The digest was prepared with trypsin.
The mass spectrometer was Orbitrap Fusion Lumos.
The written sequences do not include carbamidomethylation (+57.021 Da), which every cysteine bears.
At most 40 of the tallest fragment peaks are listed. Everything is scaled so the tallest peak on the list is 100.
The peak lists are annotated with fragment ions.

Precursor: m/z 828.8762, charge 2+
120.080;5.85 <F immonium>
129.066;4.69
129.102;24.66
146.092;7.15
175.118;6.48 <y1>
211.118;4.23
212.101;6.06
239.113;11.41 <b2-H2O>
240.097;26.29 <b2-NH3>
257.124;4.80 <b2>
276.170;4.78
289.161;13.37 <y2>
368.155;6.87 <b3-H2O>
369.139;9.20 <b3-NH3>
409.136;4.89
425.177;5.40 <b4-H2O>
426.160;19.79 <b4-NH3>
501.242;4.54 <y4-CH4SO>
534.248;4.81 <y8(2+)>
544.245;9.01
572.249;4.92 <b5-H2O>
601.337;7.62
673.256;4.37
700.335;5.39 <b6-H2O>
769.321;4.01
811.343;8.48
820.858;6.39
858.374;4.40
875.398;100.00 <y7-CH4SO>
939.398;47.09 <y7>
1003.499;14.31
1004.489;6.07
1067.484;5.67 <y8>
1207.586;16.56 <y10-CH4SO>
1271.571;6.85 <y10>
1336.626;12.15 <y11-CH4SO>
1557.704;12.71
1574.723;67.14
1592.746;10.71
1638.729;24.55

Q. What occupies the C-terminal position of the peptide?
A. Residue: arginine (R).

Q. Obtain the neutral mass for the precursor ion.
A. The expression (m/z − 1.00728) × 2 evaluates to 1655.738 Da.

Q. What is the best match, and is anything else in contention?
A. QQEGFKPNYM[+15.9949]ENR (0.99)

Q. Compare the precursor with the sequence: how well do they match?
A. Since the calculated m/z is 828.8754, the error works out to +1.0 ppm.

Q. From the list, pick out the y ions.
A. y1, y2, y7, y8 and y10.

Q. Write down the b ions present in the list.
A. b2.

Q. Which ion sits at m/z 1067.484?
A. At m/z 1067.484 the ion is y8, which denotes the last 8 residues (KPNYMENR), charge 1+.